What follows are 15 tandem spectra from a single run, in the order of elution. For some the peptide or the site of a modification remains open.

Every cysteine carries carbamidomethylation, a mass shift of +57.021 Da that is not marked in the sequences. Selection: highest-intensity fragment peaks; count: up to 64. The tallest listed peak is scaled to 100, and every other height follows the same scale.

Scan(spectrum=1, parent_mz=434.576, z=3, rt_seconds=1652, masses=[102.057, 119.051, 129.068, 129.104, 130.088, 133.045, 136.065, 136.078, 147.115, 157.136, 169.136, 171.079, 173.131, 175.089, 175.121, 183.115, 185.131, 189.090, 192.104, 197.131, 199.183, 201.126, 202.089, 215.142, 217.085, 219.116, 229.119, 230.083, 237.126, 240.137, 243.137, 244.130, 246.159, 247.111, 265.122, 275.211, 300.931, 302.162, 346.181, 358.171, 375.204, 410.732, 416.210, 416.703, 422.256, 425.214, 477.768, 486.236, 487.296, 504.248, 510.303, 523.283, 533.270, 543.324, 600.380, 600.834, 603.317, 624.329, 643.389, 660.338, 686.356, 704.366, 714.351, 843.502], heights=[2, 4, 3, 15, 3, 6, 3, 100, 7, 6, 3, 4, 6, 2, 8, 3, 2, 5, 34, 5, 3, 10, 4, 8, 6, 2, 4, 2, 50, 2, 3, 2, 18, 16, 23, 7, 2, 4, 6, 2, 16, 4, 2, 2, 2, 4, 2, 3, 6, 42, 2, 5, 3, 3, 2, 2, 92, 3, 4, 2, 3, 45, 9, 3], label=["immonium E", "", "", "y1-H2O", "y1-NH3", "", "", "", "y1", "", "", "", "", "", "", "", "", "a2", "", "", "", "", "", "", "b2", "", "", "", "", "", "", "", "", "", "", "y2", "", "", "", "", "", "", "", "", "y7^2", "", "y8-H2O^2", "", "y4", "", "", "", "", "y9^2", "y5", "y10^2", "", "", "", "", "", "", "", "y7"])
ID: TDLEN(+0.98)KLPDKK
Assignment confidence: high, 85%
Also possible: none
Explained intensity: 10%

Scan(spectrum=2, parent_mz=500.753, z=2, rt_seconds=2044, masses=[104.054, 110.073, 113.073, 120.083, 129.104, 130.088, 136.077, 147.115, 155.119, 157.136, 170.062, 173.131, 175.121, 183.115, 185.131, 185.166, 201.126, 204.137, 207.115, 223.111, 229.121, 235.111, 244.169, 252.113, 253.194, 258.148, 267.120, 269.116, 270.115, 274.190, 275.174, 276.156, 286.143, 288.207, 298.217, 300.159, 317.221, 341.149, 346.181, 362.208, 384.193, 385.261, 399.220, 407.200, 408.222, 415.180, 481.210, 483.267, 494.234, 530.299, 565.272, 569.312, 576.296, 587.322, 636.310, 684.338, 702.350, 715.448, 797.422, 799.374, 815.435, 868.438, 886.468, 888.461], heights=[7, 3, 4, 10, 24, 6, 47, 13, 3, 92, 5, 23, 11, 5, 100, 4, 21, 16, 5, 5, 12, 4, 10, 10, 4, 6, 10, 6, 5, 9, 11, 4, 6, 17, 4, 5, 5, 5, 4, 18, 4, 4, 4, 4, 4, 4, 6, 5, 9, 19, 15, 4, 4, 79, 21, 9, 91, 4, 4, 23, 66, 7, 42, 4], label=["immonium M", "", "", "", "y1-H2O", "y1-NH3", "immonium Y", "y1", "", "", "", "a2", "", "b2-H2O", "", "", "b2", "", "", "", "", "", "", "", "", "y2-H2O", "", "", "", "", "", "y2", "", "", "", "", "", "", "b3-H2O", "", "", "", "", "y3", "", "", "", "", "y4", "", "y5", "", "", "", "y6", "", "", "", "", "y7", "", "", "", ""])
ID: LSYAASMEK isolated at M+1
Assignment confidence: very high, 99%
Also possible: none
Explained intensity: 23%

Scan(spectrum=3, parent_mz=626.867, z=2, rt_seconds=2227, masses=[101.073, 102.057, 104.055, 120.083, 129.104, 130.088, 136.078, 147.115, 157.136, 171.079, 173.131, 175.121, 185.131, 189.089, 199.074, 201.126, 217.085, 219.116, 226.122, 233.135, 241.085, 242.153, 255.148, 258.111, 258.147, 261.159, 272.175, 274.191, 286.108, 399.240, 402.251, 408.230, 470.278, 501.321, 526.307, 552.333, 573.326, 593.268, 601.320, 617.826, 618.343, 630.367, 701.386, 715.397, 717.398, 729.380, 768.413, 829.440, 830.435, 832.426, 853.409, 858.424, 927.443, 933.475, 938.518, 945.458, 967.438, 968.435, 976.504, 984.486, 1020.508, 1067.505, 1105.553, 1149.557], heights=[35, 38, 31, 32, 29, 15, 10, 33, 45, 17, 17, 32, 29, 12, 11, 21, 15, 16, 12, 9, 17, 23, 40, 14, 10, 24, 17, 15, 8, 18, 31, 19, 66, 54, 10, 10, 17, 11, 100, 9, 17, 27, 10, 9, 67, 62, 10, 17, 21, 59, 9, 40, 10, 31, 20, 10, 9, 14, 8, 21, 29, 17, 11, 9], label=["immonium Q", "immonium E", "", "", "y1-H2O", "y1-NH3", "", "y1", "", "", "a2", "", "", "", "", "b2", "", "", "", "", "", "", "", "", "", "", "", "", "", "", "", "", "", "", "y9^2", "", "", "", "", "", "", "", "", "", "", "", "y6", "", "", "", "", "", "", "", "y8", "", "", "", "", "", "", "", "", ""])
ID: VTIGIENQHIK isolated at M+1
Assignment confidence: low, 60%
Also possible: none

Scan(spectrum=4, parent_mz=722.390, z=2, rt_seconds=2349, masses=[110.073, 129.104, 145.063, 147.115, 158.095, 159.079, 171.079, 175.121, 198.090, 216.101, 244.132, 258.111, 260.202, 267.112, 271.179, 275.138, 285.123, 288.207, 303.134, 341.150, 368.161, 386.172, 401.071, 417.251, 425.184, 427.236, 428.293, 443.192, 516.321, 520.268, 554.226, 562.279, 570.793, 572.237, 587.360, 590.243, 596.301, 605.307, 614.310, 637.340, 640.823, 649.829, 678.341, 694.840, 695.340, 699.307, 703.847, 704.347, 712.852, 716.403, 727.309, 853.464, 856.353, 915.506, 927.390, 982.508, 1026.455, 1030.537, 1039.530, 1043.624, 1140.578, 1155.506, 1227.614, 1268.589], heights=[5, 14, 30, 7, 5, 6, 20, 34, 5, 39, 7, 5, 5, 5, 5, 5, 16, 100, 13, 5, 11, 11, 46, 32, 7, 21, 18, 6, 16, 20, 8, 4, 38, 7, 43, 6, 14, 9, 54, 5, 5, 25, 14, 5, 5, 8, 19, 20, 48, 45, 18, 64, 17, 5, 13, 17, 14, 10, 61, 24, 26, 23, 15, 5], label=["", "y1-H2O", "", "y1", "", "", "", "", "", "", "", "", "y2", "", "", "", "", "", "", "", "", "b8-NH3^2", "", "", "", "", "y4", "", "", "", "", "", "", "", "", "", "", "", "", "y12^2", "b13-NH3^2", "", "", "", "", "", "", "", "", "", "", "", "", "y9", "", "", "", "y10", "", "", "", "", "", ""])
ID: VADKN(+0.98)GAMEVPAIK
Assignment confidence: low, 60%
Also possible: none

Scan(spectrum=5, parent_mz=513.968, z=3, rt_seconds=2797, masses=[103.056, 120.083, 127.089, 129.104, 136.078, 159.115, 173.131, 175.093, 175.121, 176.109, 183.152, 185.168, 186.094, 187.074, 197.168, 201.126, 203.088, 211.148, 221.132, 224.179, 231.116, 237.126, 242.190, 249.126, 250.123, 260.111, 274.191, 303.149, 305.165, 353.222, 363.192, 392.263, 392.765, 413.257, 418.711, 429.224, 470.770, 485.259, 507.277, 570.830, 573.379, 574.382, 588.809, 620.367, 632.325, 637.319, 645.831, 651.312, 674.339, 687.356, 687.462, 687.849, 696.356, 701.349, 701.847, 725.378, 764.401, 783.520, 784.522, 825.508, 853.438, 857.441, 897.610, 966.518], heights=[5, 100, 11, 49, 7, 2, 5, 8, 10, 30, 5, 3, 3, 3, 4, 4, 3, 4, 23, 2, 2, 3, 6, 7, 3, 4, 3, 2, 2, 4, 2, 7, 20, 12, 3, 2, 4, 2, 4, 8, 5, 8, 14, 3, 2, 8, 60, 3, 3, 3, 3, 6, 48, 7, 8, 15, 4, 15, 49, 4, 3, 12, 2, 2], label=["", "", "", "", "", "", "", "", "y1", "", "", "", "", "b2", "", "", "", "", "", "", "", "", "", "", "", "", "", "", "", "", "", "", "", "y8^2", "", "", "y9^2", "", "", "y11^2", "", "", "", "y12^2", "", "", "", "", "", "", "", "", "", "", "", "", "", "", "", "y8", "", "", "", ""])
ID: EGLVSIDPTGKLPGR isolated at M+1
Assignment confidence: very low, 25%
Also possible: none

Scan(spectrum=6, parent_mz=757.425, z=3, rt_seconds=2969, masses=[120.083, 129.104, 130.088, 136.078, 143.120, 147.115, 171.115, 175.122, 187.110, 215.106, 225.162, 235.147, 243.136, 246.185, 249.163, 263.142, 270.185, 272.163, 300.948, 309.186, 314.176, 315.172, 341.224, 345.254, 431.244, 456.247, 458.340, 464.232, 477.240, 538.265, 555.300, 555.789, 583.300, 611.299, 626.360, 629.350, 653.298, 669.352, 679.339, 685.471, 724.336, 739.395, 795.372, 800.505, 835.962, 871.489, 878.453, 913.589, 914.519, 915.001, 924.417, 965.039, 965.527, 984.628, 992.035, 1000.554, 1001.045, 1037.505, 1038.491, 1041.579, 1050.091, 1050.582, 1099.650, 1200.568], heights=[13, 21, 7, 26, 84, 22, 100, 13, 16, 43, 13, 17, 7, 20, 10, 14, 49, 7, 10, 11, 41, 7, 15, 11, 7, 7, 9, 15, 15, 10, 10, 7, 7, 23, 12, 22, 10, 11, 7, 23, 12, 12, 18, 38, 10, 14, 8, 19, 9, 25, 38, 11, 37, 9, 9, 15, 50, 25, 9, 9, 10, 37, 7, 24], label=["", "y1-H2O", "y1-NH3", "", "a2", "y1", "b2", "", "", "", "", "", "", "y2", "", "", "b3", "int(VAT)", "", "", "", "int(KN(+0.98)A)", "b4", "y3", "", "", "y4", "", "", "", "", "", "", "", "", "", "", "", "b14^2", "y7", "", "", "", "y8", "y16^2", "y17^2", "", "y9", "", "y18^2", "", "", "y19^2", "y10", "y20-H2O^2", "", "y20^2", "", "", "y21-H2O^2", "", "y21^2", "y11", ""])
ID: AVVATSAEEANKN(+0.98)AIDGGILVVK
Assignment confidence: high, 90%
Also possible: AVVATSAEEAN(+0.98)KNAIDGGILVVK [very low, 5%]
Explained intensity: 53%

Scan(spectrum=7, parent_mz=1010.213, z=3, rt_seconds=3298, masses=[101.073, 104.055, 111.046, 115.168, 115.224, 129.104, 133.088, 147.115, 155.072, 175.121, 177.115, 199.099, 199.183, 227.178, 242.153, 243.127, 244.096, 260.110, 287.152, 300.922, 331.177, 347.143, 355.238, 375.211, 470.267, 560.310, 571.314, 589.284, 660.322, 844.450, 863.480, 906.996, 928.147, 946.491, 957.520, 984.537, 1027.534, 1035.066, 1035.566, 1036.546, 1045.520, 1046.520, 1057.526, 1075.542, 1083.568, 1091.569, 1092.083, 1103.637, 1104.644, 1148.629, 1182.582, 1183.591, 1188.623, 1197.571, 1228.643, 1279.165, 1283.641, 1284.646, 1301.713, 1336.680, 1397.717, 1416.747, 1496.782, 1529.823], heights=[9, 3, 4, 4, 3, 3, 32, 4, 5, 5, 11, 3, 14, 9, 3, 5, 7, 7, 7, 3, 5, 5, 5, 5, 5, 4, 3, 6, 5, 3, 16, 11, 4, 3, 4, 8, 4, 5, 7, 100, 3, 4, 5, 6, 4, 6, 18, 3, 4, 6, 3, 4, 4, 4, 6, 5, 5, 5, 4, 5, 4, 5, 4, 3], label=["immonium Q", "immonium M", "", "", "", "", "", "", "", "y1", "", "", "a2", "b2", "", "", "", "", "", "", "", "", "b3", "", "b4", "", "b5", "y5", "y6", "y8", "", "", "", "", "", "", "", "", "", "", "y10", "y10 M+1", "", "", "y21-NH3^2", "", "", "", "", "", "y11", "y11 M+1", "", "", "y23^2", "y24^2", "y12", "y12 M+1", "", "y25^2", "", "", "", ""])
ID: LLQDTCIN(+0.98)TGTTVIVITHNSAIAPMADR isolated at M+2
Assignment confidence: moderate, 70%
Also possible: LLQDTCINTGTTVIVITHN(+0.98)SAIAPMADR isolated at M+2 [very low, 20%]

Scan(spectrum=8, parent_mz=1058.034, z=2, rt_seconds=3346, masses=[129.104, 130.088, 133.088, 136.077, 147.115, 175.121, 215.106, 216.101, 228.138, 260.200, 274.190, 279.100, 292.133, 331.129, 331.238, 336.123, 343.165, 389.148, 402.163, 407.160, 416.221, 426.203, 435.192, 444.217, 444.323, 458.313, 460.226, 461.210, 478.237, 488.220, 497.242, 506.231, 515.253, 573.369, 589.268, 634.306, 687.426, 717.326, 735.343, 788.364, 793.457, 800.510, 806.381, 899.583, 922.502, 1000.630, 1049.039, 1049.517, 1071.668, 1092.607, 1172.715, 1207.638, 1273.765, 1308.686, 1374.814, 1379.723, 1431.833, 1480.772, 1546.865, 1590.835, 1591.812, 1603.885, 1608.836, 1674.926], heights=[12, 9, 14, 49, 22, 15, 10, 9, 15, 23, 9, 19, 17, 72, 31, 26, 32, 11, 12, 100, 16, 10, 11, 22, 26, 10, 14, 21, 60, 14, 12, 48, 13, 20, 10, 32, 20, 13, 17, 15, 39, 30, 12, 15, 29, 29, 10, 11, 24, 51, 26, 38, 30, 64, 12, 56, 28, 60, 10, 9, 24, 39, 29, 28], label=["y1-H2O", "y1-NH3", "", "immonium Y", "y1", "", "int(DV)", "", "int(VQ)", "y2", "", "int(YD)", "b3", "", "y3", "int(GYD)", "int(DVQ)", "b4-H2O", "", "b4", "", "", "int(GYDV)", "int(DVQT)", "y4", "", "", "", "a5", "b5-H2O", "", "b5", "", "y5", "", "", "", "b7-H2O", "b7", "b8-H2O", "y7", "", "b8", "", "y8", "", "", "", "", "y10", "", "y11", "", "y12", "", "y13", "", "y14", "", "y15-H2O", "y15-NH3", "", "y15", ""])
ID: AGYDVQTATDGLEGYELALK isolated at M+1
Assignment confidence: very high, 99%
Also possible: none
Explained intensity: 64%

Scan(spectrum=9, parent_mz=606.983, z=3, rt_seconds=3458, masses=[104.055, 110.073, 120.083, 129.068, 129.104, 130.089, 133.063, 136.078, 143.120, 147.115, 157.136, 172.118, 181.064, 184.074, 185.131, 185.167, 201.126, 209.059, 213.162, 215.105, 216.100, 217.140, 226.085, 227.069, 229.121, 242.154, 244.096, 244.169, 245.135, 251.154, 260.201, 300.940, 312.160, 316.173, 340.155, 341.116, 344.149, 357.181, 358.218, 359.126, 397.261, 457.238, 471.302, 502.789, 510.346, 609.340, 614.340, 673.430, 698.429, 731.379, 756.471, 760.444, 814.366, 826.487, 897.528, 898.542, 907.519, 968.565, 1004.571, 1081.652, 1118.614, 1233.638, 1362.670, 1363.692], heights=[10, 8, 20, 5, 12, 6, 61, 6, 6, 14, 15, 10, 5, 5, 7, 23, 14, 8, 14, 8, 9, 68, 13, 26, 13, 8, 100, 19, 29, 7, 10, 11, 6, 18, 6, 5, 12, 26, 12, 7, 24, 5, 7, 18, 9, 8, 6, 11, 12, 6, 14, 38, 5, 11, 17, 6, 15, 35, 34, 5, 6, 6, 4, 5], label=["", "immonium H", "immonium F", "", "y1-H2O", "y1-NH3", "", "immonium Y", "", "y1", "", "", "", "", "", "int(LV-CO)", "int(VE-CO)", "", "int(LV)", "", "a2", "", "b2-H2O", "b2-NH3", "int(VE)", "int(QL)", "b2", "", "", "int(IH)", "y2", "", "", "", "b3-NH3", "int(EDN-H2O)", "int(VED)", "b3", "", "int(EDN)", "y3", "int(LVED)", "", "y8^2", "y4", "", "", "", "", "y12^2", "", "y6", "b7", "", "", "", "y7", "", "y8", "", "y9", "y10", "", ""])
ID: DQLVEDNPFSYIHLK isolated at M+1
Assignment confidence: very high, 99%
Also possible: none
Explained intensity: 54%

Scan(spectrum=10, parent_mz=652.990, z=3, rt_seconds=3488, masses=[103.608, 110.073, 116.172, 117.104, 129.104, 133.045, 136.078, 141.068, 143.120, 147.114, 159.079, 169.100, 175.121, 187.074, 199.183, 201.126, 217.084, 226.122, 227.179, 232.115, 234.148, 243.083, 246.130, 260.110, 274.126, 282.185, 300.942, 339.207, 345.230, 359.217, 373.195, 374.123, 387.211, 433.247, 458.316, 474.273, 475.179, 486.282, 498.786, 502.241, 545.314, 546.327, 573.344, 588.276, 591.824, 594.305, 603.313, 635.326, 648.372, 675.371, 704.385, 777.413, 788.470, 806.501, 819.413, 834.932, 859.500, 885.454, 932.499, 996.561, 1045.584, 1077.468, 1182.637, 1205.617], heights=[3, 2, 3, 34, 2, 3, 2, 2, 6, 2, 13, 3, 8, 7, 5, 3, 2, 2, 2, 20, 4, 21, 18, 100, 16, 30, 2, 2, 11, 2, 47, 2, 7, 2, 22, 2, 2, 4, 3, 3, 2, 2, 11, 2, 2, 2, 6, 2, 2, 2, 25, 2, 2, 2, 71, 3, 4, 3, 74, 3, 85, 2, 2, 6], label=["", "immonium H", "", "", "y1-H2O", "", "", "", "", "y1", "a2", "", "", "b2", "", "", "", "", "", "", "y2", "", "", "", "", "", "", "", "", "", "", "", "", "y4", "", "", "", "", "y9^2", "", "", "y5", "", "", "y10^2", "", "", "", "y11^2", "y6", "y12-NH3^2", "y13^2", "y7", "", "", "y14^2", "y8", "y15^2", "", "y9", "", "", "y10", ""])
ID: DATDEEIWHALEIAQSK isolated at M+1
Assignment confidence: low, 45%
Also possible: DATDEELWHALEIAQSK isolated at M+1 [low, 45%]

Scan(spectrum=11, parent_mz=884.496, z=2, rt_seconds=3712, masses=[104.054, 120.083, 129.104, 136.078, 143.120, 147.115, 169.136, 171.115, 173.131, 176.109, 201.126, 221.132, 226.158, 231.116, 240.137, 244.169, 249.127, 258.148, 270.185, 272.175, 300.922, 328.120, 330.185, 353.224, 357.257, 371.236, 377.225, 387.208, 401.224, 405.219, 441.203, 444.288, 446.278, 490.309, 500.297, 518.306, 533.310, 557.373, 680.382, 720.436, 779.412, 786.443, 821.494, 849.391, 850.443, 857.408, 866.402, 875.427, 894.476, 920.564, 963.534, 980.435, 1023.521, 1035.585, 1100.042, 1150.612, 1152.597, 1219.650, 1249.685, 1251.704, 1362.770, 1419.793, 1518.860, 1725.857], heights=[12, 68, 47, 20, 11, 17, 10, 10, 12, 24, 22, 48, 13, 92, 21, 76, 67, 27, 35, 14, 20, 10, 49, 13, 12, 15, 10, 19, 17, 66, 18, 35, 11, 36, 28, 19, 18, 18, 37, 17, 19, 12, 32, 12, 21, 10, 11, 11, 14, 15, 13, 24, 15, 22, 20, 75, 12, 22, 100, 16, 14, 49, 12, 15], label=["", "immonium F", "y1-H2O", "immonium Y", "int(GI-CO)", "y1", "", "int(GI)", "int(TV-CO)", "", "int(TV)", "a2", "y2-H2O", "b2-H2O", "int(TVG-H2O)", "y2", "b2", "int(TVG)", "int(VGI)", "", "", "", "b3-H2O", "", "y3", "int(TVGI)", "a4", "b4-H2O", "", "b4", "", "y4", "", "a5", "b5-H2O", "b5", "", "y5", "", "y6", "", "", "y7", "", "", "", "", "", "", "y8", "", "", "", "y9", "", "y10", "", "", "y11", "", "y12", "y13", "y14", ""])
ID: FTVGIVDDVTYLSLPK isolated at M+1
Assignment confidence: very high, 99%
Also possible: none
Explained intensity: 73%

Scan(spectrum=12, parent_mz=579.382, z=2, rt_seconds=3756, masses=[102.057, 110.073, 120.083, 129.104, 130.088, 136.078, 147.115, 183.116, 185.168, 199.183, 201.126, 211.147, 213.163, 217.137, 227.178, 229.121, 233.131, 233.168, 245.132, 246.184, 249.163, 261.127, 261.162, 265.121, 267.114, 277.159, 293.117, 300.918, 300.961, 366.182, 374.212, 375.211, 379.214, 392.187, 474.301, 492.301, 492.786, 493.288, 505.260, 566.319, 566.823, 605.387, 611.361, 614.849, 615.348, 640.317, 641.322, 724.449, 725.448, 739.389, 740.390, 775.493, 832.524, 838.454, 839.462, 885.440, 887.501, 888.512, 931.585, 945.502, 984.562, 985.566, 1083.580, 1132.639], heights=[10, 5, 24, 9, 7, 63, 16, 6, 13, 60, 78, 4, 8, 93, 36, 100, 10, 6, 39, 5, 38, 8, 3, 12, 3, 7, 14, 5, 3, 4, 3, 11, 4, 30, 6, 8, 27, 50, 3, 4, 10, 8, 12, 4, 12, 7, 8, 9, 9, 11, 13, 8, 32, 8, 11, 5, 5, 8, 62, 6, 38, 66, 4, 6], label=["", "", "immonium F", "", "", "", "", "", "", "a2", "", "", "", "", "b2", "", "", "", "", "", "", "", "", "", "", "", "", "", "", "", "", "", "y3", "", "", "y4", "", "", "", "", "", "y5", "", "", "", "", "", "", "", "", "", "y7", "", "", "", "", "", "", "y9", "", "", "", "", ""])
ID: IIVGGLILGFR
Assignment confidence: moderate, 80%
Also possible: none

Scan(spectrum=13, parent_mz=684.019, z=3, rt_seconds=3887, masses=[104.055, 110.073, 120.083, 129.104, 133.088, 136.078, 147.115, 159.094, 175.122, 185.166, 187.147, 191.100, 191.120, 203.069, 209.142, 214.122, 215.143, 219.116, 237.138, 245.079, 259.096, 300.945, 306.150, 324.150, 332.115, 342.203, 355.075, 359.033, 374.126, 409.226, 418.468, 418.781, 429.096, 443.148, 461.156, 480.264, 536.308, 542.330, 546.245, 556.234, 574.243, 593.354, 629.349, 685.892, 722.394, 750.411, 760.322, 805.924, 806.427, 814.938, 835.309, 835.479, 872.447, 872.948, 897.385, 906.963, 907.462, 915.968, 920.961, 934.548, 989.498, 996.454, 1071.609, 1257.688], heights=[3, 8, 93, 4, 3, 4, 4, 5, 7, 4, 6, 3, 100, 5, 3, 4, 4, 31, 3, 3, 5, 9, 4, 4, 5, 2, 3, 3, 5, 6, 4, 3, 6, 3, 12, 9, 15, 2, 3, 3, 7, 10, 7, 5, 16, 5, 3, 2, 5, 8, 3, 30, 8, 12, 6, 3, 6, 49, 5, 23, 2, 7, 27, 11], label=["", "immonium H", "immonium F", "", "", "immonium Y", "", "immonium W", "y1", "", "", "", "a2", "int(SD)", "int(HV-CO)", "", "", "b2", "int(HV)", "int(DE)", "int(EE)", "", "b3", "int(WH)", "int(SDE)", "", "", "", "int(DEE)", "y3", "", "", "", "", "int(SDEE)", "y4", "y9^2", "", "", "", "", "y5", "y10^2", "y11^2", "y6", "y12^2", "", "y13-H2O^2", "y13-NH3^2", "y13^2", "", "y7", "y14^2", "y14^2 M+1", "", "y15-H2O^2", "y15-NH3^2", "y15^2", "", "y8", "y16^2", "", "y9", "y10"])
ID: AFSDEELWHVLELAYAR isolated at M+1
Assignment confidence: very high, 99%
Also possible: none
Explained intensity: 84%

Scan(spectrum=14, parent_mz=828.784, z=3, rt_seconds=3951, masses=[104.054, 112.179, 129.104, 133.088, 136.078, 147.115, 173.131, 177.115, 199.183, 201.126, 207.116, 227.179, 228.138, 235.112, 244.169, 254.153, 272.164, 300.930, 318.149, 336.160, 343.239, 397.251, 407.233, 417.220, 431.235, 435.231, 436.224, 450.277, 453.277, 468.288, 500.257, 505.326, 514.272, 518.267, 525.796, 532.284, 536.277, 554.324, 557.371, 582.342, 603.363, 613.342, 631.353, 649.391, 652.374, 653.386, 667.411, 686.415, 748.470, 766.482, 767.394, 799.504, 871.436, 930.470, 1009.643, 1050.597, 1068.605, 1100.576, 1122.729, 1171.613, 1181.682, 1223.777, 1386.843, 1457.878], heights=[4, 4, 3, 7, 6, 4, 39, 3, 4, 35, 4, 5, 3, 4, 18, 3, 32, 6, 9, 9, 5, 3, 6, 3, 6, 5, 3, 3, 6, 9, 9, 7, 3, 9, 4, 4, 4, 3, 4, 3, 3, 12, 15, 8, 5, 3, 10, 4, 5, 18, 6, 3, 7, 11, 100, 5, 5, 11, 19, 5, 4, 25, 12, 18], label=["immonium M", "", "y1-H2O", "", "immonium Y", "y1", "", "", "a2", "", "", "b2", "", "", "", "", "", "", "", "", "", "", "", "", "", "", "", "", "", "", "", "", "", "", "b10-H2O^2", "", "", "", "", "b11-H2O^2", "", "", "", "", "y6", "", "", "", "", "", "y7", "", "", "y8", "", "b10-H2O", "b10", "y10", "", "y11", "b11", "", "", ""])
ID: ILFQHGTLGTLMAGLYDGTFSIK isolated at M+1
Assignment confidence: high, 90%
Also possible: none
Explained intensity: 14%

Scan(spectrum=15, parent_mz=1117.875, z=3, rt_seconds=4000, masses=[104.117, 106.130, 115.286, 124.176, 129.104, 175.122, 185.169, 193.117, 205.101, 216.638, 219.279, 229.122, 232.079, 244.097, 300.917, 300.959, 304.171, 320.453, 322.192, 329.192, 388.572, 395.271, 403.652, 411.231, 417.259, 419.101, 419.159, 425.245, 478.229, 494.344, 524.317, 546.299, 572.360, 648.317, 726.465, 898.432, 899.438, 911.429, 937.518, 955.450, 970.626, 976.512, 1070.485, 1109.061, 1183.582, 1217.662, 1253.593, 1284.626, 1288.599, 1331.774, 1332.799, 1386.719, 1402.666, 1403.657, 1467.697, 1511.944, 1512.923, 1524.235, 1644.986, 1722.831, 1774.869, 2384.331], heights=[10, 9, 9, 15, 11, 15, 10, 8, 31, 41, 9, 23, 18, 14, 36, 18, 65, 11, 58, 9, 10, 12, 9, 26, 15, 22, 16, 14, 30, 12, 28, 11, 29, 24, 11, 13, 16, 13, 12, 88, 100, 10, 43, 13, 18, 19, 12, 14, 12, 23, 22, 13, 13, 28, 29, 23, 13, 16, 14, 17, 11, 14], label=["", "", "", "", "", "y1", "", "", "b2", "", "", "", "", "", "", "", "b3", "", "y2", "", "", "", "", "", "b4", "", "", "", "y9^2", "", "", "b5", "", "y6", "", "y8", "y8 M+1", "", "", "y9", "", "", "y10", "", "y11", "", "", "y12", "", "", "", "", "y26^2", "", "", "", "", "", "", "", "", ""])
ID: FGVIEGLMTTIHAYTGDQMTLDGPH(+15.99)PGGDFR isolated at M+2
Assignment confidence: low, 60%
Also possible: FGVIEGLMTTIHAYTGDQMTLDGP(+15.99)HPGGDFR isolated at M+2 [very low, 20%]; FGVIEGLMTTIHAYTGDQMTLDGPHP(+15.99)GGDFR isolated at M+2 [very low, 10%]

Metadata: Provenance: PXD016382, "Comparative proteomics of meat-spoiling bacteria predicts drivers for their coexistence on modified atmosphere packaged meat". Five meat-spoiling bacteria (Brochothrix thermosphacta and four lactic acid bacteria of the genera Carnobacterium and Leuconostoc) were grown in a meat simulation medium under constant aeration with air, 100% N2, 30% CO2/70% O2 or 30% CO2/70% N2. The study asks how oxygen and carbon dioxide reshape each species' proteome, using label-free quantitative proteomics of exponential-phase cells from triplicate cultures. Recorded for this sample: material: bacterial cells; medium: meat simulation medium; time: exponential growth phase. Enzymatic digestion was performed using trypsin. Instrument used: Q Exactive HF-X. Fragmentation used: HCD.